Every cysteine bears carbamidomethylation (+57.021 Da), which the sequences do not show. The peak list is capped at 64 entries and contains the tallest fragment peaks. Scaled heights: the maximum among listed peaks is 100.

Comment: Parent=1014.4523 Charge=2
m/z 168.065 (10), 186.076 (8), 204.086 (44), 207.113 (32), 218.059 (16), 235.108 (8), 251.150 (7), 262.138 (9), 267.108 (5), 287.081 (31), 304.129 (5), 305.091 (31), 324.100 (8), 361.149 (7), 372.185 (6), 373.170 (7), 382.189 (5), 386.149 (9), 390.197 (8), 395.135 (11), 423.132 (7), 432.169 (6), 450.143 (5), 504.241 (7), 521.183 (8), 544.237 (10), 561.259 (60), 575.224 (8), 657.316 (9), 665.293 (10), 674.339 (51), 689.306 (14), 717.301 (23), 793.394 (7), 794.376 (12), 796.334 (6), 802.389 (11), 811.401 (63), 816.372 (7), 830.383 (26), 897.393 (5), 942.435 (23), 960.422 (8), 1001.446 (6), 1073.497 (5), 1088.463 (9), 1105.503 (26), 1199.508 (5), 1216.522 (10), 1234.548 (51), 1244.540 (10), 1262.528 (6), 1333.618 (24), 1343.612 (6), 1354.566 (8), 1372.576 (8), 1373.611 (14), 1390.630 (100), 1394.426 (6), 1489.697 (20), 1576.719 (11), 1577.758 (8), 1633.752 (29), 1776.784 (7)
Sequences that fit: {"AYCGSVGVEYMHIGNQDK": "99%"}
Theoretical neutral mass: 2026.8877 Da
Bond coverage: 15 of 17
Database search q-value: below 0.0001
Precursor neutral mass: 2026.890 Da
Stretches of unproven order: A1-Y2, D17-K18
Fragment annotation: a2 = 207.113; int(CG) = 218.059; b2 = 235.108; int(HI) = 251.150; y2 = 262.138; int(CGS-H2O) = 287.081; int(CGS) = 305.091; int(YC) = 324.100; y3-H2O = 372.185; y3-NH3 = 373.170; int(MHI) = 382.189; y3 = 390.197; b3 = 395.135; int(YMH) = 432.169; y4 = 504.241; b5-H2O = 521.183; y5-NH3 = 544.237; y5 = 561.259; y6-NH3 = 657.316; y6 = 674.339; y7-H2O = 793.394; y7-NH3 = 794.376; y7 = 811.401; y16++ = 897.393; y8 = 942.435; y9-NH3 = 1088.463; y9 = 1105.503; y10-H2O = 1216.522; y10 = 1234.548; y11 = 1333.618; b12 = 1354.566; y12-NH3 = 1373.611; y12 = 1390.630; y13 = 1489.697; y14 = 1576.719; y15 = 1633.752; y16-NH3 = 1776.784

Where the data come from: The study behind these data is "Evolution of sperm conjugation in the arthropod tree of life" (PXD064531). Recorded for this sample: organism: Cuerna striata; material: spermatostyles (pooled from several males); extract: SDS-PAGE gel slice, in-gel tryptic digest; fraction: gel slice 2. Peptides were produced with trypsin as the protease. Analysis was carried out on Orbitrap Fusion Lumos.